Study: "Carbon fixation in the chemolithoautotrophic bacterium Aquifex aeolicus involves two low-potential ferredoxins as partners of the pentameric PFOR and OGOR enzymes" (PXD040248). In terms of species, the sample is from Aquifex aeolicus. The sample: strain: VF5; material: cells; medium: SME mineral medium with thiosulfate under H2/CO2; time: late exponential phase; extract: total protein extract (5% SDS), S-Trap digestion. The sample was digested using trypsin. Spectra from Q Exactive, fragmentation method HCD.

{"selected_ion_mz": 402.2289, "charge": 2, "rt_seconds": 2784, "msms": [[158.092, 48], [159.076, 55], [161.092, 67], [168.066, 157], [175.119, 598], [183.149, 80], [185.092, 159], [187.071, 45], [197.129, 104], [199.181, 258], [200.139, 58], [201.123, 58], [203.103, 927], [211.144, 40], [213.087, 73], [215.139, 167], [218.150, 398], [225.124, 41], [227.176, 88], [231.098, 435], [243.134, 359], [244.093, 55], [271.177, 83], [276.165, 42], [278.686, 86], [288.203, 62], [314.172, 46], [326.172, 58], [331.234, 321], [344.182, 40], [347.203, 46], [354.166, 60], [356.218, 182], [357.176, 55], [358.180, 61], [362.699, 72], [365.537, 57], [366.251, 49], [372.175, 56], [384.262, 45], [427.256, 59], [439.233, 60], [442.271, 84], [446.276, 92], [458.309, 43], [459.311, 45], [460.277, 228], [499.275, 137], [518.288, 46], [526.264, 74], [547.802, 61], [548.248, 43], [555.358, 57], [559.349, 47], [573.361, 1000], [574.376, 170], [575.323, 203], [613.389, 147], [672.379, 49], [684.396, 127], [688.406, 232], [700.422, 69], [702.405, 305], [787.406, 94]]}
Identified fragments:
y2	218.150
y3	331.234
y4	460.277
y5	573.361
y6	702.405
b2	231.098
b3	344.182
y2-H2O	200.139
y2-NH3	201.123
y4-H2O	442.271
y6-H2O	684.396
b2-H2O	213.087
b3-H2O	326.172
a2	203.103
int EL-CO	215.139
int EL-H2O	225.124
int EL	243.134
int ELA	314.172
int ELE-H2O	354.166
int LEL	356.218
int ELE	372.175
int LELA	427.256
Best candidate: TELELAK - 99%
Mods: none
Calculated mass: 802.4436 Da
Share of listed intensity explained: 55%
Bond coverage: 5 of 6
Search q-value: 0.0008
Taxon: Aquifex aeolicus
Precursor neutral mass: 802.443 Da
Residues whose order the peaks leave open: A6-K7